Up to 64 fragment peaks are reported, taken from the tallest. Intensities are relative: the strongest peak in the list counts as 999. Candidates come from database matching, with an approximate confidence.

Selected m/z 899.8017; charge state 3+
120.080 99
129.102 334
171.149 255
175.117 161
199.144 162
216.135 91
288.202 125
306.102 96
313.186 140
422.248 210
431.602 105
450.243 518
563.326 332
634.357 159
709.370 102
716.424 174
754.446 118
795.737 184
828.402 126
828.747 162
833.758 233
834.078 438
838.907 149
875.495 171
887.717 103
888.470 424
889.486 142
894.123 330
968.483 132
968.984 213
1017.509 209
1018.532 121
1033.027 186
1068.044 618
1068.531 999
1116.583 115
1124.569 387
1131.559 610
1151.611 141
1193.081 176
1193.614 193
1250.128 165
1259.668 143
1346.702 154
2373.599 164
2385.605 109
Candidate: VVNHIAQLFEEASKNEGDESLVLR, probability 0.99
Elemental formula: C117H189N33O40 | Calculated mass: 2696.3770 Da | Mass error: +2.3 ppm | Intensity explained: 61% | Bonds covered: 17 of 23 | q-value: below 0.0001 | Protein match: Guanyl-specific ribonuclease pgl-1 (pgl-1, Q9TZQ3) | Position in protein: 235-258 | Taxon: Caenorhabditis elegans | Precursor neutral mass: 2696.383 Da
Ion assignments: y_1 +R (175.117), y_2 +L (288.202), y_6 (716.424), y_8 +GD (888.470), y_9 +E (1017.509), y_10 +N (1131.559), y_11 +K (1259.668), y_12 +S (1346.702), y_13++ +A (709.370), y_17++ (968.483), y_19++ +AQ (1068.044), y_20++ +I (1124.569), y_21+++ +H (795.737), y_22++ +N (1250.128), b_2 +VV (199.144), b_3 +N (313.186), b_4 +H (450.243), b_5 +I (563.326), b_6 +A (634.357), b_8 +QL (875.495), b_10 +FE (1151.611), a_2 (171.149), a_4 (422.248), parent-NH3+++ (894.123), SK internal (216.135), Imm-F (120.080), y_17++ iso1 (968.984)

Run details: Taxonomy: Caenorhabditis elegans. Sample details: material: embryos; treatment: heat stress (26 °C); extract: GFP-Trap immunoprecipitation. Digestion enzyme: trypsin. Recorded with HCD fragmentation (instrument: Orbitrap Exploris 480).